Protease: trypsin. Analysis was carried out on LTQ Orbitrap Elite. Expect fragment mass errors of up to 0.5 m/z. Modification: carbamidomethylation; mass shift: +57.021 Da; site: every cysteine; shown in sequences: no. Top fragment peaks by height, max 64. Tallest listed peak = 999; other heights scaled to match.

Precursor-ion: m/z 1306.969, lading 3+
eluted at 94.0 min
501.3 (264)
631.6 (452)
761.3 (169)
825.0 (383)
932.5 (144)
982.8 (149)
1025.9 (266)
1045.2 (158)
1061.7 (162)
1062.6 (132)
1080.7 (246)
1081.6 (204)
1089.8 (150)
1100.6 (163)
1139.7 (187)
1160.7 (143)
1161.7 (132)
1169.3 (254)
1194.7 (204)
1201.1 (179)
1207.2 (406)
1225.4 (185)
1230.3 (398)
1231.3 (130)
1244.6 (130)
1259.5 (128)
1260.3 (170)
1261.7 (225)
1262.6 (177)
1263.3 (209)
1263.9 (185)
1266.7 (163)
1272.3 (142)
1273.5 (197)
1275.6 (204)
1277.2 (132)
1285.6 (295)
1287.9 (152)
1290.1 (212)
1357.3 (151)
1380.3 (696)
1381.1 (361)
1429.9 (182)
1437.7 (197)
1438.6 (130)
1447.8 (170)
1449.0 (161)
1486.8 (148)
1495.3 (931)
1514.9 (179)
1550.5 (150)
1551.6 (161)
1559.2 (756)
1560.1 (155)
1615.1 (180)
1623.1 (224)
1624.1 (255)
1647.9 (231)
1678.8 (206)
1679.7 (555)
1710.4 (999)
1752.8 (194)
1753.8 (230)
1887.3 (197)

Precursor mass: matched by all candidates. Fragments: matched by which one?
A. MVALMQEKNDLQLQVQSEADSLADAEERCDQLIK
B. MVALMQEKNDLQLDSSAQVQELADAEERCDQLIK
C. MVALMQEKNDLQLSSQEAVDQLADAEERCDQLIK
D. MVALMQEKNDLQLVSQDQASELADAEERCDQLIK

The answer is A, MVALMQEKNDLQLQVQSEADSLADAEERCDQLIK. b and y ions matched: 22 for A, 19 for B, 19 for C and 19 for D.

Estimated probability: 99%
Annotated peaks: y4 at 501.3, y10^2+ at 631.6, y7 at 932.5, y18^2+ at 1025.9, y8 at 1061.7, y8 isotope at 1062.6, y19-18^2+ at 1080.7, y19^2+ at 1089.8, b10 at 1160.7, b10 isotope at 1161.7, y30^3+ at 1169.3, y32^3+ at 1230.3, y10-17 at 1244.6, y22^2+ at 1259.5, y10 at 1261.7, y10 isotope at 1262.6, b23^2+ at 1272.3, b11 at 1273.5, y24^2+ at 1380.3, y25^2+ at 1437.7, y12 at 1447.8, y12 isotope at 1449.0, b13 at 1514.9, y27^2+ at 1559.2, y28^2+ at 1623.1, y14 at 1647.9, y30^2+ at 1752.8, b33^2+ at 1887.3